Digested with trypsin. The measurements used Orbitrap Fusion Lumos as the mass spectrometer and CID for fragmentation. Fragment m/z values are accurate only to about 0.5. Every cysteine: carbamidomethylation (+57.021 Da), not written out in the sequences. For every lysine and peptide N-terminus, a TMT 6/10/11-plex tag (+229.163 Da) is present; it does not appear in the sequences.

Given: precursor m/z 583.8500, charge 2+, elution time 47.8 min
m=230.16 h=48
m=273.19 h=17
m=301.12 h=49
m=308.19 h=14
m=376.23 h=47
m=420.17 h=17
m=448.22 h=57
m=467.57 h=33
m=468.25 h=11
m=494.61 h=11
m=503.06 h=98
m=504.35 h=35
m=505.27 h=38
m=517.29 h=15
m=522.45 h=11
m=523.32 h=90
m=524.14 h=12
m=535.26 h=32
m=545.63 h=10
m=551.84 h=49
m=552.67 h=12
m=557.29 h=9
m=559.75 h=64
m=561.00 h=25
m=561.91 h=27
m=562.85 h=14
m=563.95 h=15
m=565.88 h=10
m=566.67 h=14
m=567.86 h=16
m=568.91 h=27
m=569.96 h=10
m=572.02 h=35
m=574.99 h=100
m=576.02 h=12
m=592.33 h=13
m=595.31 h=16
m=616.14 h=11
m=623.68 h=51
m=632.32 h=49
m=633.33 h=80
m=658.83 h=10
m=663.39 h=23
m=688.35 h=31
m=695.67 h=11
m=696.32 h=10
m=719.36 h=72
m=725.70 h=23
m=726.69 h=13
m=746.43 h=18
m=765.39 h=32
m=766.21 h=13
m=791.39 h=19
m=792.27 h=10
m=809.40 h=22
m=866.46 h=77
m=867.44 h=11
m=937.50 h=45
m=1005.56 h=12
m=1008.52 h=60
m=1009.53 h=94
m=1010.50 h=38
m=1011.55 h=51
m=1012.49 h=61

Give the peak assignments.
376.23 [y_1 +K] | 504.35 [y_3 +AG] | 632.32 [y_4 +Q] | 719.36 [y_5 +S] | 866.46 [y_6 +F] | 301.12 [b_1 +A] | 448.22 [b_2 +F] | 535.26 [b_3 +S] | 663.39 [b_4 +Q] | 791.39 [b_6 +AG] | 517.29 [b_3-H2O] | 273.19 [a_1] | 420.17 [a_2] | 574.99 [prec-H2O++] | 792.27 [b_6 iso1] | 867.44 [y_6 iso1]

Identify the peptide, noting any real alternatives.
1. AFSQAGK: 95%

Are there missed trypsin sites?
No missed cleavages.

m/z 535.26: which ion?
That peak, m/z 535.26, is b_3: the first 3 residues (AFS), charge 1+.

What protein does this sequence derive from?
Dol-P-Man:Man(5)GlcNAc(2)-PP-Dol alpha-1,3-mannosyltransferase (Alg3, A0A338P722), residues 168 to 174.

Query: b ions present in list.
b1, b2, b3, b4 and b6.